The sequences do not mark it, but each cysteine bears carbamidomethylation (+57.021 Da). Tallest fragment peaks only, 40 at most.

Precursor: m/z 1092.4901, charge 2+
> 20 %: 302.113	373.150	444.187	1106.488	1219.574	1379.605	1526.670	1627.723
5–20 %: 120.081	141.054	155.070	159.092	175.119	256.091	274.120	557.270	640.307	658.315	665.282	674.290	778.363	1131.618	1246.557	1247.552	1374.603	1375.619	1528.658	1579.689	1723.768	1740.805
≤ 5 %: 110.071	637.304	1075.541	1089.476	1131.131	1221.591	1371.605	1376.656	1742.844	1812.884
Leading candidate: DWAALTFCLPCALCQMAR
Assignment confidence: 99%
Competing matches: none found
Elemental formula: C94H146N26O26S4
Theoretical neutral mass: 2182.9784 Da
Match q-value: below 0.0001
From protein: Cornifelin (CNFN, Q0VBW2)
Position in protein: 88-105
Protein's organism: Bos taurus
Observed mass: 2182.966 Da
Residues the ladder does not order: D1-W2, P10-A12, C14-A17
Interpreted peaks: {"1106.488": "y(9)", "1379.605": "y(11)", "1627.723": "y(13)", "373.150": "b(3)", "1526.670": "y(12)", "444.187": "b(4)", "1219.574": "y(10)", "302.113": "b(2)", "159.092": "imm W", "175.119": "y(1)", "665.282": "y(5)", "557.270": "b(5)", "274.120": "a(2)", "1740.805": "y(14)", "640.307": "b(6)-H2O", "1723.768": "y(14)-NH3", "778.363": "y(6)", "120.081": "imm F", "658.315": "b(6)"}

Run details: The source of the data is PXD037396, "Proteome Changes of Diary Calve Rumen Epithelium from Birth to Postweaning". Sample origin: Bos taurus. Conditions of this sample: strain: Holstein; material: rumen epithelium. Peptides were generated by digestion with trypsin. Fragmentation: HCD; instrument: Q Exactive HF.